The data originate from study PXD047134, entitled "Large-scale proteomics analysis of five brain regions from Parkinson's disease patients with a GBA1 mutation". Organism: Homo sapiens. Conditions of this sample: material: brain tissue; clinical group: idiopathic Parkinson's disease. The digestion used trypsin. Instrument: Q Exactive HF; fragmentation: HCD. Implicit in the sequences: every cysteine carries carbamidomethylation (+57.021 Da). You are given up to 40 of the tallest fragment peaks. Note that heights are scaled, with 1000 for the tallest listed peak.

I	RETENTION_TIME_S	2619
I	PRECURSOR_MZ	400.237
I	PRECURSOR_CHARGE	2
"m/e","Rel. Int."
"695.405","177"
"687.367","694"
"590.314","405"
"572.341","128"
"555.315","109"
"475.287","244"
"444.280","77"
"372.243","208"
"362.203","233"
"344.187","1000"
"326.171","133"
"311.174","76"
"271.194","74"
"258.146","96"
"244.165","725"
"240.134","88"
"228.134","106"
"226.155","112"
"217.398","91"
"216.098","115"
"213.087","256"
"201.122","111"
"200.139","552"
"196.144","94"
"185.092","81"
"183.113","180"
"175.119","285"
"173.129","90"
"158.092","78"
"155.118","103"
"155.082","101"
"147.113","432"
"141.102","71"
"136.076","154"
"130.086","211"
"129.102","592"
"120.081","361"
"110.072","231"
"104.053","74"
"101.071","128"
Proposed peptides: {"NLQSIPK": "95%"}
Modified residues: none | Chemical formula: C35H62N10O11 | Monoisotopic mass: 798.4600 Da | Share of listed intensity explained: 35% | Bond coverage: 4 of 6 | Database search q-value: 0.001 | Taxon: Homo sapiens | Residues the ladder does not order: N1-L2, S4-I5
Assigned peaks:
immonium Q 101.07
y1-H2O 129.10
y1-NH3 130.09
y1 147.11
a2 200.14
y2-H2O 226.16
b2 228.13
y2 244.17
y4 444.28
y5-NH3 555.32
y5 572.34